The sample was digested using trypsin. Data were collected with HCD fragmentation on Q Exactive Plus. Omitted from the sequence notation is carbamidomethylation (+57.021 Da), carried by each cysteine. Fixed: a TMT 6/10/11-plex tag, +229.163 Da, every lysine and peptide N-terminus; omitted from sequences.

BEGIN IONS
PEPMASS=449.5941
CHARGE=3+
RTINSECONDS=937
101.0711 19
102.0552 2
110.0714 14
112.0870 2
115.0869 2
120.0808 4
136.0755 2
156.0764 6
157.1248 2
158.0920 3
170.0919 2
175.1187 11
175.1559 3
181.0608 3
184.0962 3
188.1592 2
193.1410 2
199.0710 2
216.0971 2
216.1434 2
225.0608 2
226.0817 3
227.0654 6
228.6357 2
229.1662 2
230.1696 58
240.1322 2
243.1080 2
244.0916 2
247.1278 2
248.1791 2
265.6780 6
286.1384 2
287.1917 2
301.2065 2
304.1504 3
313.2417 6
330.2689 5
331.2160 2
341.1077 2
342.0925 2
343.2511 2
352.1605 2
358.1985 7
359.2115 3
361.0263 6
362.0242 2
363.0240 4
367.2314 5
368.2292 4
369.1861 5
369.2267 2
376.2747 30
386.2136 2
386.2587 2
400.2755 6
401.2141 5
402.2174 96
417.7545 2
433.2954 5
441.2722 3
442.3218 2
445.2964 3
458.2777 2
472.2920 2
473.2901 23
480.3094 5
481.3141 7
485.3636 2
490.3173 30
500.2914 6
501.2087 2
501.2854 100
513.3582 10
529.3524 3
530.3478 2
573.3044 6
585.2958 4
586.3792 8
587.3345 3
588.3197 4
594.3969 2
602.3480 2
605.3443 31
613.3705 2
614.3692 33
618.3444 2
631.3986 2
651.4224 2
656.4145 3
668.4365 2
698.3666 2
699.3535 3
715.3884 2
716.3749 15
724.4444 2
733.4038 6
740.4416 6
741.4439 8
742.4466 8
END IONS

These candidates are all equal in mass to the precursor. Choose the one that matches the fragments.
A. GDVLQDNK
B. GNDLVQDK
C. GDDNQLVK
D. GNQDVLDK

(A)
b and y ions matched to peaks: 8 for A, 2 for B, 4 for C and 2 for D.

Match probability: 99%
Annotation:
* 101.0711 = Q immonium
* 216.0971 = int(QD-CO)
* 230.1696 = tag ion
* 244.0916 = int(QD)
* 287.1917 = b1
* 358.1985 = y4-H2O++
* 376.2747 = y1
* 402.2174 = b2
* 490.3173 = y2
* 501.2854 = b3
* 586.3792 = a4
* 587.3345 = y3-H2O
* 588.3197 = y3-NH3
* 605.3443 = y3
* 614.3692 = b4
* 715.3884 = y4-H2O
* 716.3749 = y4-NH3
* 733.4038 = y4